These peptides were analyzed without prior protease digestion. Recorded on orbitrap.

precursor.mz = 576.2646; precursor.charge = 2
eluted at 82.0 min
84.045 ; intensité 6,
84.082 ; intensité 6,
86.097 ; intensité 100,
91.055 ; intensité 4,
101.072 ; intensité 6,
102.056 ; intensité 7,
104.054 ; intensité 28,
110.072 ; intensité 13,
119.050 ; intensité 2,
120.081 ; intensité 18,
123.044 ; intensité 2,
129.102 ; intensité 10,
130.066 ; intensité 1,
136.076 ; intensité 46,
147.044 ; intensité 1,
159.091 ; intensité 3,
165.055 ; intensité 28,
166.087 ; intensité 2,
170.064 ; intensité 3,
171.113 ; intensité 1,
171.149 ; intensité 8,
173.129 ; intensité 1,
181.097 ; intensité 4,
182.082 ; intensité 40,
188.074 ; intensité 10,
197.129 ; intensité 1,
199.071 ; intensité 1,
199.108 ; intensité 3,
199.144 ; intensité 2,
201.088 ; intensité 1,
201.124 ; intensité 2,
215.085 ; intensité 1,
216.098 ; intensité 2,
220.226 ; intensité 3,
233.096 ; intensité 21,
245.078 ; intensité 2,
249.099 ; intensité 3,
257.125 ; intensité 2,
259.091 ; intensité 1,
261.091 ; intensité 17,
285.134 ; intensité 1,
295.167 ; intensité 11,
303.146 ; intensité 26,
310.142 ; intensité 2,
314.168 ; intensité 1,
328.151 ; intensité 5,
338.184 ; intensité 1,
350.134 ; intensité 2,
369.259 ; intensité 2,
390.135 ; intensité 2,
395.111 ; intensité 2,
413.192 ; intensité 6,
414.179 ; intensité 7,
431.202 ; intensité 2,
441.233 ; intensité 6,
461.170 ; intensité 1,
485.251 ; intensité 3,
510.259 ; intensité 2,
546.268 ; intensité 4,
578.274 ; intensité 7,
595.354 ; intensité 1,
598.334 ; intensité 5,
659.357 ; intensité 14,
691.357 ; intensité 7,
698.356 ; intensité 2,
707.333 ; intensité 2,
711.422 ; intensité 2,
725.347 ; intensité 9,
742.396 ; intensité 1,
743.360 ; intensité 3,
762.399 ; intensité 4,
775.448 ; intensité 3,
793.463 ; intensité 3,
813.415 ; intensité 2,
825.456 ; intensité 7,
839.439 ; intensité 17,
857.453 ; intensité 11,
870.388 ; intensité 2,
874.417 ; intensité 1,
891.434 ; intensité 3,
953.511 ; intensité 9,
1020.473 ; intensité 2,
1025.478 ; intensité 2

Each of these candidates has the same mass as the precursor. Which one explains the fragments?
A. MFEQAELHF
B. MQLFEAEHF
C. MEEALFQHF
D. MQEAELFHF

Which one? C, MEEALFQHF. How many b and y ions does each candidate match? 3 for A, 3 for B, 11 for C and 3 for D.

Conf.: 0.99
Fragment assignments:
y1+: 166.087
y2+: 303.146
y3+: 431.202
y4+: 578.274
y5+: 691.357
y6+: 762.399
y7+: 891.434
y8+: 1020.473
b2+: 261.091
b3+: 390.135
b4+: 461.170
y2-H2O+: 285.134
y3-H2O+: 413.192
y3-NH3+: 414.179
y7-NH3+: 874.417
a2+: 233.096
int(EA): 201.088
int(EE): 259.091
Imm-E-H2O: 84.045
Imm-L/I: 86.097
Imm-Q: 101.072
Imm-E: 102.056
Imm-M: 104.054
Imm-H: 110.072
Imm-F: 120.081